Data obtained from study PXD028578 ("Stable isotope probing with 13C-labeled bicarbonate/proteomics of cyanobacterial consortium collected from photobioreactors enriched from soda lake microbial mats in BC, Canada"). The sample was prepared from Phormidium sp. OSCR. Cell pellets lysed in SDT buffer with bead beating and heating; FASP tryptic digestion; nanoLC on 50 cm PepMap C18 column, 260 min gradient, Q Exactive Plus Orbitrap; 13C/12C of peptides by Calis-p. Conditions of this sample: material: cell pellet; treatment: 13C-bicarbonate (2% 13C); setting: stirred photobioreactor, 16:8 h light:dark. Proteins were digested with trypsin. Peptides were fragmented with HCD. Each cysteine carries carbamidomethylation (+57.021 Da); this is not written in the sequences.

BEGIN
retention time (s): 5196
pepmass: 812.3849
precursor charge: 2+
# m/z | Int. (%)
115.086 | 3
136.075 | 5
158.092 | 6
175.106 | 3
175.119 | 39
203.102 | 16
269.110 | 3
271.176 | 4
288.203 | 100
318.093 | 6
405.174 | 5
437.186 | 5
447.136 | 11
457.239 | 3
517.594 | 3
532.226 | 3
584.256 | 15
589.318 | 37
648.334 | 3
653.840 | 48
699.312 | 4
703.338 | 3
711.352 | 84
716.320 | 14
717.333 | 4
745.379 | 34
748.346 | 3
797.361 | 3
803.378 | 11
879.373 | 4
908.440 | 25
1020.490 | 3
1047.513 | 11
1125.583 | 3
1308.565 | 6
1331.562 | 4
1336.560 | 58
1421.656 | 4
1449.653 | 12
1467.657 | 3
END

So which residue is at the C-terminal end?
Arginine (R)

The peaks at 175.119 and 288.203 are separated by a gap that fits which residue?
The observed gap, 113.084, agrees with the residue mass of leucine or isoleucine (L/I), 113.084.

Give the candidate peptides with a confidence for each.
SDDELRYPSSGELR [secure, 99%]

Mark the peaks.
  175.119 y(1)
  288.203 y(2)
  648.334 y(6)
  745.379 y(7)
  908.440 y(8)
  589.318 y(10)(2+)
  653.840 y(11)(2+)
  711.352 y(12)(2+)
  318.093 b(3)
  447.136 b(4)
  716.320 b(6)
  879.373 b(7)
  1336.560 b(12)
  1449.653 b(13)
  158.092 y(1)-NH3
  271.176 y(2)-NH3
  457.239 y(4)-NH3
  1047.513 y(9)-NH3
  1308.565 a(12)
  1421.656 a(13)
  803.378 parent-H2O(2+)
  136.075 Y immonium

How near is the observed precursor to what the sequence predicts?
Calculated m/z: 812.3841; error: +1.0 ppm.

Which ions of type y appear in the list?
y1, y2, y6, y7, y8, y10, y11 and y12.

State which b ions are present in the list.
b3, b4, b6, b7, b12 and b13.